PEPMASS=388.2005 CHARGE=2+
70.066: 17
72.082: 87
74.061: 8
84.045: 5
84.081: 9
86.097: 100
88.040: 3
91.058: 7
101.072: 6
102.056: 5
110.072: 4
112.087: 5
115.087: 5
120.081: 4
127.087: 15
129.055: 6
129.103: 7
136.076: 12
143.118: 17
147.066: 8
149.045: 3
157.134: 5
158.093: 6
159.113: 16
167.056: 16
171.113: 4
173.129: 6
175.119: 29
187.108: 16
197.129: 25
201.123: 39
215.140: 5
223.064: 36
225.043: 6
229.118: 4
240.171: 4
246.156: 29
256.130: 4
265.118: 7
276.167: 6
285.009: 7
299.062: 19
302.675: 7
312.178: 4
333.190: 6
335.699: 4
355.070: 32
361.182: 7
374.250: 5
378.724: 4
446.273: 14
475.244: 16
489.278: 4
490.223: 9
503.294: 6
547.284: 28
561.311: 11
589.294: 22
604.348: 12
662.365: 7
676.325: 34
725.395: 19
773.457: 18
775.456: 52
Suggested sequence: VSVEDAR [firm]
Mods: none | Chemical formula: C31H54N10O13 | Error: -0.9 ppm | Backbone bonds with an ion: 6 of 6 | Observed mass: 774.386 Da | Residues whose order the peaks leave open: none
Fragment assignments: {"175.12": "y1", "246.16": "y2", "361.18": "y3", "490.22": "y4", "589.29": "y5", "676.33": "y6", "187.11": "b2", "158.09": "y1-17", "159.11": "a2", "72.08": "imm(V)", "84.05": "imm(E-18)", "88.04": "imm(D)", "102.06": "imm(E)", "112.09": "imm(R-17)"}

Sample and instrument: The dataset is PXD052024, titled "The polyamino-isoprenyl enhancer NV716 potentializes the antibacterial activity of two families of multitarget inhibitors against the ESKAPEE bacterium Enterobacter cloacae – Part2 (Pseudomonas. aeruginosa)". Biological source: Pseudomonas aeruginosa BWHPSA046. Lysate (1 mg/mL) incubated with CyC32yne 200 µM or DMSO overnight; click reaction with desthiobiotin-PEG3-azide; acetone precipitation; streptavidin enrichment; in-gel trypsin digestion; nanoLC-MS/MS on Q Exactive Plus (HCD). Conditions of this sample: strain: PAO1; material: total cell lysate; extract: streptavidin enrichment of desthiobiotin-clicked proteins. The digesting enzyme was trypsin. Analysis was carried out on Q Exactive Plus. Peaks come from MaxQuant's processed lists, in which most multiply charged fragments are given as 1+.